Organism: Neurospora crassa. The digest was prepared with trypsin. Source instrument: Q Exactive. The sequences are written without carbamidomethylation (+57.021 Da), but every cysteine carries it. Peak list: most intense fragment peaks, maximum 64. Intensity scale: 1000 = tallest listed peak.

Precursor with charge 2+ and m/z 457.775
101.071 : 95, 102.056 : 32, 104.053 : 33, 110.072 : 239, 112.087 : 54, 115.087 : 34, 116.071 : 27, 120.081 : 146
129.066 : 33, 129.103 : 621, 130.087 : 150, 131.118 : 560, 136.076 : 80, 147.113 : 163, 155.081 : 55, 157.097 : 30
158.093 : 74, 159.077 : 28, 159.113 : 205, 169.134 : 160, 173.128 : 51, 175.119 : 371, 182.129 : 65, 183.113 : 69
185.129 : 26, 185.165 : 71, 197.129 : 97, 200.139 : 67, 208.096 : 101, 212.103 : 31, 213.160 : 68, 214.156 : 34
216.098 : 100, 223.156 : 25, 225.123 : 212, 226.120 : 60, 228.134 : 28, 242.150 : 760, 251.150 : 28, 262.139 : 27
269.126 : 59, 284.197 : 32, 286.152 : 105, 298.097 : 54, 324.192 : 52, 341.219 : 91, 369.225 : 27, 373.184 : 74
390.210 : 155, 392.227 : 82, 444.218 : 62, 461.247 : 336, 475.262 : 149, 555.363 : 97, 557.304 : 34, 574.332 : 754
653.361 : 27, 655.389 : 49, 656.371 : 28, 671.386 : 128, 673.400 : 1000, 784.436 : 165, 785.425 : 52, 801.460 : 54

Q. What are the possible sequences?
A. LQVLASQR
Assignment confidence: confident, 99%

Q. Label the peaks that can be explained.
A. 101.071 -> Q immonium, 112.087 -> R-NH3 immonium, 158.093 -> y1-NH3, 159.077 -> int AS, 175.119 -> y1, 185.129 -> int LA, 185.165 -> int VL-CO, 200.139 -> int QV-CO, 213.160 -> int VL, 214.156 -> a2, 216.098 -> int SQ, 225.123 -> b2-NH3, 228.134 -> int QV, 242.150 -> b2, 284.197 -> int VLA, 286.152 -> y2-NH3, 324.192 -> b3-NH3, 341.219 -> b3, 373.184 -> y3-NH3, 390.210 -> y3, 392.227 -> y7-H2O^2+, 444.218 -> y4-NH3, 461.247 -> y4, 557.304 -> y5-NH3, 574.332 -> y5, 655.389 -> y6-H2O, 656.371 -> y6-NH3, 673.400 -> y6, 784.436 -> y7-NH3, 801.460 -> y7

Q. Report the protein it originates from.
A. UDP-N-acetylglucosamine diphosphorylase (NCU02109, Q7SDM4), residues 152 to 159.